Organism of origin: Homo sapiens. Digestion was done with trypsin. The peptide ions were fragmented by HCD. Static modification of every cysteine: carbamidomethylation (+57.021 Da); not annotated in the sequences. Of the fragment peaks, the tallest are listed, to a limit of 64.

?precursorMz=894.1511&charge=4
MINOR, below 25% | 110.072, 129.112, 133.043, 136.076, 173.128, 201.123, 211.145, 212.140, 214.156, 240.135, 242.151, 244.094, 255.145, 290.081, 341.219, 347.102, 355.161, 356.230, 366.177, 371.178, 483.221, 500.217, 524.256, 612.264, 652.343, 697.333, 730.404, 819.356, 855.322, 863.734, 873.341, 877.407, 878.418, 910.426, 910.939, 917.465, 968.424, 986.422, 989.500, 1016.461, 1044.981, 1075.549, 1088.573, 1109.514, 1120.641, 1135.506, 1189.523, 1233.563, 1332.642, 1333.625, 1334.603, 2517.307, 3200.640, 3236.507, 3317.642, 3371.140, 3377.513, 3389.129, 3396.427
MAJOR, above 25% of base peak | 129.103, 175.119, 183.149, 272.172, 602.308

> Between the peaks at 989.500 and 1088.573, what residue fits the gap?
A gap of 99.073 fits valine (V), residue mass 99.068.

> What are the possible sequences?
(pyro)-QKDQECTIPICEGPDACQKDEVCVKPGLCR [99%]

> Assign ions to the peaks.
| m/z | ion |
|---|---|
| 129.112 | imm. R |
| 133.043 | imm. C(cam) |
| 175.119 | y1 |
| 212.140 | a2 |
| 240.135 | b2 |
| 347.102 | int. CEG |
| 355.161 | b3 |
| 483.221 | b4 |
| 500.217 | int. PICE |
| 602.308 | y5 |
| 612.264 | b5 |
| 730.404 | y6 |
| 855.322 | b7-18 |
| 873.341 | b7 |
| 910.426 | y15^2+ |
| 968.424 | b8-18 |
| 986.422 | b8 |
| 989.500 | y8 |
| 1044.981 | y18^2+ |
| 1088.573 | y9 |
| 1109.514 | y19^2+ |
| 1189.523 | y20^2+ |
| 1332.642 | y11 |

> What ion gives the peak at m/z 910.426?
Peak m/z 910.426 -> y15^2+: the last 15 residues (ACQKDEVCVKPGLCR), charge 2+.

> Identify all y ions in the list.
y1, y5, y6, y8, y9, y11, y15, y18, y19 and y20.

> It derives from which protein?
Scavenger receptor class F member 1 (SCARF1, Q14162), residues 47 to 76.

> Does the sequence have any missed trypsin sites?
2, located after K2 and K19.